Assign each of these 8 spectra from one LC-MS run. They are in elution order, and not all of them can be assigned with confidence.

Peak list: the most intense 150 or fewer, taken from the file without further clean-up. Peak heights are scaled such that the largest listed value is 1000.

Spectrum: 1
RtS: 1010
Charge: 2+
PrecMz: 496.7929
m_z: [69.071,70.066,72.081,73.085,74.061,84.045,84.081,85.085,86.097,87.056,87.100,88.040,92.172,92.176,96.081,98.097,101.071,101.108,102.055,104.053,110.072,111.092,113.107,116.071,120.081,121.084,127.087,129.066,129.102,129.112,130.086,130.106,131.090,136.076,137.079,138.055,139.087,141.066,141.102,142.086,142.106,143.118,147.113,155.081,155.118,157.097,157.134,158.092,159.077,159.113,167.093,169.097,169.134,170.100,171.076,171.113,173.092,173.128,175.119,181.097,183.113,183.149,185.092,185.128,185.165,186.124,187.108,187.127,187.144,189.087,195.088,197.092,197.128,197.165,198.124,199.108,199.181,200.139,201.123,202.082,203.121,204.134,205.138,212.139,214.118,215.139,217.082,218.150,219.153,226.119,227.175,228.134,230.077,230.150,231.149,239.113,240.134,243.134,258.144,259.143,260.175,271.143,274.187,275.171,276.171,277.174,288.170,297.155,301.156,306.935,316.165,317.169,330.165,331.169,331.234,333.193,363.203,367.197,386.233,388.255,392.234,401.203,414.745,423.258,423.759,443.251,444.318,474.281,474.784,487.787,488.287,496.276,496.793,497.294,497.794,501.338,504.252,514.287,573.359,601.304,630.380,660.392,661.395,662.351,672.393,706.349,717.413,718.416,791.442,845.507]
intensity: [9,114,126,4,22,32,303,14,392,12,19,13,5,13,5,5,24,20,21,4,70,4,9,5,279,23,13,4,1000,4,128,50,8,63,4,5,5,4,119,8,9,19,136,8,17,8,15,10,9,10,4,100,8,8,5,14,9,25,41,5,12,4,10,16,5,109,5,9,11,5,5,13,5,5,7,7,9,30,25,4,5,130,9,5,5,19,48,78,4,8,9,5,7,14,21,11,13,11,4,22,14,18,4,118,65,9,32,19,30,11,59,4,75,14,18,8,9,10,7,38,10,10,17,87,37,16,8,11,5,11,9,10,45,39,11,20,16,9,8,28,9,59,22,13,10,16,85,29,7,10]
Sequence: unidentified
Measured neutral mass: 991.571 Da

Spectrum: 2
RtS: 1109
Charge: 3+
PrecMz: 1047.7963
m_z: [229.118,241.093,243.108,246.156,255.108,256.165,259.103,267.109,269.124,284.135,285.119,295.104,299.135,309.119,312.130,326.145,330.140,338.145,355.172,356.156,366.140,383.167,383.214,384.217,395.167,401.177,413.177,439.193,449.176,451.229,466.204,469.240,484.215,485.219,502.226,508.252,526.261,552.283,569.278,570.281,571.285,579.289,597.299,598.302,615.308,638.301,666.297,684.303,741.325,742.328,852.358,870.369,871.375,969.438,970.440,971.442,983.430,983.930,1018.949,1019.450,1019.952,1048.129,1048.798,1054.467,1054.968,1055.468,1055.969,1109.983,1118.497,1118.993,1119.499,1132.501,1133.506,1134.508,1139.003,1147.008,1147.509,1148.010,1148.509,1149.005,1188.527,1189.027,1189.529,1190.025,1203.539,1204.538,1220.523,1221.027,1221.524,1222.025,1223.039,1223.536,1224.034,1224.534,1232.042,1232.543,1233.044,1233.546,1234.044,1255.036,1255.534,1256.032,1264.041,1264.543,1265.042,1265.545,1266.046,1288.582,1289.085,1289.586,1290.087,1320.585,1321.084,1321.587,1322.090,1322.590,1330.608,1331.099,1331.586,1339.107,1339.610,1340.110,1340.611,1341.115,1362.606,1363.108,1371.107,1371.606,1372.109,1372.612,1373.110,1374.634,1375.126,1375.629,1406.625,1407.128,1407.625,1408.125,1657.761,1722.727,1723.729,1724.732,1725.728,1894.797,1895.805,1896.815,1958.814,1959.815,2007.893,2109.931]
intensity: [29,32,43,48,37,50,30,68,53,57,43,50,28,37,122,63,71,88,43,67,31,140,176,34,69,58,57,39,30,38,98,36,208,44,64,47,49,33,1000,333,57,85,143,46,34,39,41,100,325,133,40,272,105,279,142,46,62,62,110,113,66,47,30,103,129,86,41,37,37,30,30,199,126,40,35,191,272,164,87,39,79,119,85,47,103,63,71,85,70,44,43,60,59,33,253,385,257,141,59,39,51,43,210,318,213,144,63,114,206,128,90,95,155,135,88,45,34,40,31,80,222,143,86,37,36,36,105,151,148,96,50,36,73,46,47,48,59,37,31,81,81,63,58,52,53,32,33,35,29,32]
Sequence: unidentified
Measured neutral mass: 3140.367 Da

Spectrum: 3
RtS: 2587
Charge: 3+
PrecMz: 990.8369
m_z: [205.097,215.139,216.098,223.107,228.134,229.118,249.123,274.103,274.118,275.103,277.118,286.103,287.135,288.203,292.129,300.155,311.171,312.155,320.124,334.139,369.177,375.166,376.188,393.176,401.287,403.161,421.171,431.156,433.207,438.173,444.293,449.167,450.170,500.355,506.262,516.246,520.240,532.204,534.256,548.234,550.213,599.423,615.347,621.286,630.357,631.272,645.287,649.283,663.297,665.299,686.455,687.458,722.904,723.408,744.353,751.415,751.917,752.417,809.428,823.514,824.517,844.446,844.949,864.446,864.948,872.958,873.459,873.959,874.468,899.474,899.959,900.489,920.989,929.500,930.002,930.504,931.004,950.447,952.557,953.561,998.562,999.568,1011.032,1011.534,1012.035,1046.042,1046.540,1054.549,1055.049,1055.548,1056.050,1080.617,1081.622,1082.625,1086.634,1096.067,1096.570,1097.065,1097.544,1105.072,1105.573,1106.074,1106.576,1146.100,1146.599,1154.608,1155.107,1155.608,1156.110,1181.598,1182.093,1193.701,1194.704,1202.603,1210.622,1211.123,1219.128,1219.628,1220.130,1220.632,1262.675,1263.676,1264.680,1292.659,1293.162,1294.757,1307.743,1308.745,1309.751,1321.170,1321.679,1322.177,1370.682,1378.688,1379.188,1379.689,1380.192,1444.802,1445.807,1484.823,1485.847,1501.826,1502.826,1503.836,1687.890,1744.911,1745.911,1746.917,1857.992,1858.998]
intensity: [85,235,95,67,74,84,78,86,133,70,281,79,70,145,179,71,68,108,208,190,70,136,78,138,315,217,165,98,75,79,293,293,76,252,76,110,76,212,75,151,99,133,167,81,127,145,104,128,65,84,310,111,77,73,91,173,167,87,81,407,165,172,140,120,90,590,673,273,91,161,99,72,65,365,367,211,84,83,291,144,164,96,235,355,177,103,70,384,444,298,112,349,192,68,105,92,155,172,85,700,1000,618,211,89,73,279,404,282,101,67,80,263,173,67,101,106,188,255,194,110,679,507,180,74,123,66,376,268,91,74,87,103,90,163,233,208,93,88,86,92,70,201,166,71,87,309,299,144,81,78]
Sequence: unknown
Measured neutral mass: 2969.489 Da

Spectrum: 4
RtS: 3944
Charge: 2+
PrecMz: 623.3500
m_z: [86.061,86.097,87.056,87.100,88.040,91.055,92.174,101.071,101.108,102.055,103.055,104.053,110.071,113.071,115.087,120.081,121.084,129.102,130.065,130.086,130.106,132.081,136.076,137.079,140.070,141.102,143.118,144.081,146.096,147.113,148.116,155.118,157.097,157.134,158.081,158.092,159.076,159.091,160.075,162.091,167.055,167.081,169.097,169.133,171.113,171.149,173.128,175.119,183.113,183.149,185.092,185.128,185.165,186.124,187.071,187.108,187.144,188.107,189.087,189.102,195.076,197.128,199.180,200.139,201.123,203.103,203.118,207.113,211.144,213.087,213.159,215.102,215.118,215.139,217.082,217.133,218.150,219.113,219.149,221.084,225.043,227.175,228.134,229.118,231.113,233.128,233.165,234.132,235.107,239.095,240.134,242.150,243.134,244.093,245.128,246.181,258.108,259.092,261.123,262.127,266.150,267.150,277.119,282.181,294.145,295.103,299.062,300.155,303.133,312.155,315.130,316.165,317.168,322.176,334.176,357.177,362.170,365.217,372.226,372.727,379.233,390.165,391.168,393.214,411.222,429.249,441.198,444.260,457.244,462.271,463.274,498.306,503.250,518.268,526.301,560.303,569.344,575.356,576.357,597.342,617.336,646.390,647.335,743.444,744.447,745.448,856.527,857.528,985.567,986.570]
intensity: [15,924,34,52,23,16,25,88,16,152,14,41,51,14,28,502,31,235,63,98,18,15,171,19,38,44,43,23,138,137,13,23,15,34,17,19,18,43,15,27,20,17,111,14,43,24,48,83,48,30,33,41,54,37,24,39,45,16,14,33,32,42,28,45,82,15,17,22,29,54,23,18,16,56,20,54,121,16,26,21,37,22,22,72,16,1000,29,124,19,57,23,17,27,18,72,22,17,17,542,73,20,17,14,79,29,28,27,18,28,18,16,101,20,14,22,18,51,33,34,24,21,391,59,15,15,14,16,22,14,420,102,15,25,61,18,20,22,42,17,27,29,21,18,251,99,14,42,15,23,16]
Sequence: no confident match
Measured neutral mass: 1244.685 Da

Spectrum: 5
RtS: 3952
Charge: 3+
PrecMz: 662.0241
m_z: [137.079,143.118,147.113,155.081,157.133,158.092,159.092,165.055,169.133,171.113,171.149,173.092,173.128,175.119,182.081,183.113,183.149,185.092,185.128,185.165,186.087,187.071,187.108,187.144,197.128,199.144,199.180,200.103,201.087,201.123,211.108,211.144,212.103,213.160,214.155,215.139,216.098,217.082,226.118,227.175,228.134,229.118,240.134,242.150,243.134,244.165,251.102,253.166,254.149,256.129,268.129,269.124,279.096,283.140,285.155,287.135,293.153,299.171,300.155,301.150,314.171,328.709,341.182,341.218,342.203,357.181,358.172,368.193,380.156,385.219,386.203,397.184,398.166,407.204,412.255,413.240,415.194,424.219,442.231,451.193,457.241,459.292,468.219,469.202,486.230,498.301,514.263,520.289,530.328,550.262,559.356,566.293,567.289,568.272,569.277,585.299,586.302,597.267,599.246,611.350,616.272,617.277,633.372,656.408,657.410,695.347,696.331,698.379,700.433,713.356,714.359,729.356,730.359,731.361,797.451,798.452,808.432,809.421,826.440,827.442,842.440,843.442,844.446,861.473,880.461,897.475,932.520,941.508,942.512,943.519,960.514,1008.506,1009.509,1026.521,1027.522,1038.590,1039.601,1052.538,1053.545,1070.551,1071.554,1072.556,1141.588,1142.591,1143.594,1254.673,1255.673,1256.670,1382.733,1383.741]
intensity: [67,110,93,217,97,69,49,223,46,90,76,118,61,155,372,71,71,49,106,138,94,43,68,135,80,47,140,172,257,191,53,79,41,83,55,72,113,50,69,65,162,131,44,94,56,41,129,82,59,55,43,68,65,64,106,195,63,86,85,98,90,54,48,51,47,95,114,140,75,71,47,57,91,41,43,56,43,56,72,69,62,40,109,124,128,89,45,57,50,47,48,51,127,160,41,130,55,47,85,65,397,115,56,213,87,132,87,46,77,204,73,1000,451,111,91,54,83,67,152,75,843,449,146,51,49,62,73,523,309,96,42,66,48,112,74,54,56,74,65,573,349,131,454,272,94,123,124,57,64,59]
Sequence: no peptide assigned
Measured neutral mass: 1983.050 Da

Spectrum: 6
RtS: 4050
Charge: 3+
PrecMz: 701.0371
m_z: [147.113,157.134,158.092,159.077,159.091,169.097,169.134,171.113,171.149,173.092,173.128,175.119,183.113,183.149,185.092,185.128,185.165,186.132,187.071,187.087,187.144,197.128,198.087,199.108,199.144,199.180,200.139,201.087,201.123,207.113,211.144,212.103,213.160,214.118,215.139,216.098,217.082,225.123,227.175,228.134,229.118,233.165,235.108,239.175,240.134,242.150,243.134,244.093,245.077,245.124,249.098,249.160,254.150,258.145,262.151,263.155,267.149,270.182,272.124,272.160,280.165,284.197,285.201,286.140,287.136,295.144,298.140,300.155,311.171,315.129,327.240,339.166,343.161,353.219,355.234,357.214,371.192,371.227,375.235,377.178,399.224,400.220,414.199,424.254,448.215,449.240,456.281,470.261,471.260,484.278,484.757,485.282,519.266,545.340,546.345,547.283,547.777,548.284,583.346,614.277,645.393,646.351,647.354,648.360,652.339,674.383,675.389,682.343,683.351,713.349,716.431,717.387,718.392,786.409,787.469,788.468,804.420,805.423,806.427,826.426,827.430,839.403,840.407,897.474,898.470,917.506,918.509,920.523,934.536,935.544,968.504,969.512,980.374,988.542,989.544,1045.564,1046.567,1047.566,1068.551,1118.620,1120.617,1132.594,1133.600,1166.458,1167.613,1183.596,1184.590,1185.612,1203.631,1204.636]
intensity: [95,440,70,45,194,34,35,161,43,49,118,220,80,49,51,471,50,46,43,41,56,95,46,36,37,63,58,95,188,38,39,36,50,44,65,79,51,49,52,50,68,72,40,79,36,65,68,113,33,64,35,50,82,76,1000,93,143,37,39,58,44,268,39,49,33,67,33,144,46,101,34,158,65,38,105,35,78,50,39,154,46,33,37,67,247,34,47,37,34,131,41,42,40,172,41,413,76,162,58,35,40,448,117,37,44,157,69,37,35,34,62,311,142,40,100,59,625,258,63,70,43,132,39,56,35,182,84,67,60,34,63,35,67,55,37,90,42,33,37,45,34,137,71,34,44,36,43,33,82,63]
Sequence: no confident match
Measured neutral mass: 2100.089 Da
Part of the spectrum fits: AIVAEVNEAASGALSAVVADSR, charge 3, m/z 700.70; its peaks: y1 at 175.119, b2 at 185.128, y2 at 262.151, b3 at 284.197, b4 at 355.234, y3 at 377.178, y4 at 448.215, b5 at 484.278, y5 at 547.283, b6 at 583.346, y6 at 646.351, y7 at 717.387, y8 at 804.420, b8 at 826.426, b9 at 897.474, y9 at 917.506, b10 at 968.504, y10 at 988.542, y11 at 1045.564, y12 at 1132.594, b13 at 1183.596, y13 at 1203.631

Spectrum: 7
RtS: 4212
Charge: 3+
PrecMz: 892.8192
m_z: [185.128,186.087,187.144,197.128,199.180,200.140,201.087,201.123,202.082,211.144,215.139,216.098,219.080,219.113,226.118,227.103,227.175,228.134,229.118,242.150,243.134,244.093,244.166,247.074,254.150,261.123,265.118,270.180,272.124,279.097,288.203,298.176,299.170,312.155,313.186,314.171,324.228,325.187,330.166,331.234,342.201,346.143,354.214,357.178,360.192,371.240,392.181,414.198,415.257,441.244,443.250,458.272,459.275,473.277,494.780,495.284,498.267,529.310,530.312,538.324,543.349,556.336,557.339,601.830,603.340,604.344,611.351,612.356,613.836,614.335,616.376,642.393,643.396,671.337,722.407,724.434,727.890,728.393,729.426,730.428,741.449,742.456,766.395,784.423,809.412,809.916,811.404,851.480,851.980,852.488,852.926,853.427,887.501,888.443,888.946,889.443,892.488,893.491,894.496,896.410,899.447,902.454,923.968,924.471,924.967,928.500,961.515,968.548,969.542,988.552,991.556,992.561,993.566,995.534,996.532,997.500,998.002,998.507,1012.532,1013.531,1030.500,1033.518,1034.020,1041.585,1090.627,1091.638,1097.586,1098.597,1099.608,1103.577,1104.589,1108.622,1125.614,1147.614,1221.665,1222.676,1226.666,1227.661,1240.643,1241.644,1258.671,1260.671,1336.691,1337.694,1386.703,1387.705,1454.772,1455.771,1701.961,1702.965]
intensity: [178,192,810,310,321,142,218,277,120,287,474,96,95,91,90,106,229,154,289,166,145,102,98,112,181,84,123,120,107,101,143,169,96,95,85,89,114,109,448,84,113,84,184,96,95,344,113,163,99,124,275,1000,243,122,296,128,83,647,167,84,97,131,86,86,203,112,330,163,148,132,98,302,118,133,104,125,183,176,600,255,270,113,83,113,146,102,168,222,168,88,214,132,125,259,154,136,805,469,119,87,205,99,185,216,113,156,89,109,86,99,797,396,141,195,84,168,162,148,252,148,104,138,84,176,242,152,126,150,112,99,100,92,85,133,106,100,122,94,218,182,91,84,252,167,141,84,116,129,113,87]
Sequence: no peptide assigned
Measured neutral mass: 2675.436 Da

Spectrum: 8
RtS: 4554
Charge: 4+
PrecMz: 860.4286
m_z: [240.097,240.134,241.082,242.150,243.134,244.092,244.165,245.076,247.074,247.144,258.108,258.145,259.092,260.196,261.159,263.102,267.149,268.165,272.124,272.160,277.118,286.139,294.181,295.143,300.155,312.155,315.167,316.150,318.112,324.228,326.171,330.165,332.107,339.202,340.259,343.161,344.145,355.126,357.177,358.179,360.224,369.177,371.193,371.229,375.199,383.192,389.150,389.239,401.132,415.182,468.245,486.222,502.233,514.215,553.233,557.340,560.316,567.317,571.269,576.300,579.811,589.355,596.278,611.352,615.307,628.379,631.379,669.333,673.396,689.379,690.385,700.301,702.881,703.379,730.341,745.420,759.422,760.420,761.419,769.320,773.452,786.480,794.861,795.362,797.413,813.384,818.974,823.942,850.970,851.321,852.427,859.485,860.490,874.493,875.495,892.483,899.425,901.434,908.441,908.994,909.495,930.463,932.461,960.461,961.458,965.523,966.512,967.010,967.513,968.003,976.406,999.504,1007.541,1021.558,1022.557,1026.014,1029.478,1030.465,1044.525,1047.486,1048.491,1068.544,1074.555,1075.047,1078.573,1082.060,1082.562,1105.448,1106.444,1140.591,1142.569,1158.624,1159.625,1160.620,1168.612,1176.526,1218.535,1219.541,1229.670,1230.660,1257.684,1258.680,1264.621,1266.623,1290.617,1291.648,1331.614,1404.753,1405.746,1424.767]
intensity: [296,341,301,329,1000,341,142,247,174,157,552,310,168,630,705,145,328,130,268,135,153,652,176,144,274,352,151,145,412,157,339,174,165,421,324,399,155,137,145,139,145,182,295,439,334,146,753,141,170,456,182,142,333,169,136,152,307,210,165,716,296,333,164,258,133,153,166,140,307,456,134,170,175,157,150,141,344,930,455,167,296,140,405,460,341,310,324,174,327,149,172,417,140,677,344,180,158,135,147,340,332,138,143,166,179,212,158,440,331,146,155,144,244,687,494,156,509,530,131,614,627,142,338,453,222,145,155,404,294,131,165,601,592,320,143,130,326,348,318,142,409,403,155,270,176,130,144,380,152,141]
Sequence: no peptide assigned
Measured neutral mass: 3437.685 Da

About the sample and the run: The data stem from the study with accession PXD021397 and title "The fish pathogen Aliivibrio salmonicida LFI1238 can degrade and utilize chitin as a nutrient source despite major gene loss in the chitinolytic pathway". Sample species: Aliivibrio salmonicida LFI1238. The sample: strain: LFI1238; medium: minimal medium with 1% beta-chitin as sole carbon source; time: mid-exponential phase. The digestion used trypsin. Instrument used: Q Exactive. Fragmentation used: HCD.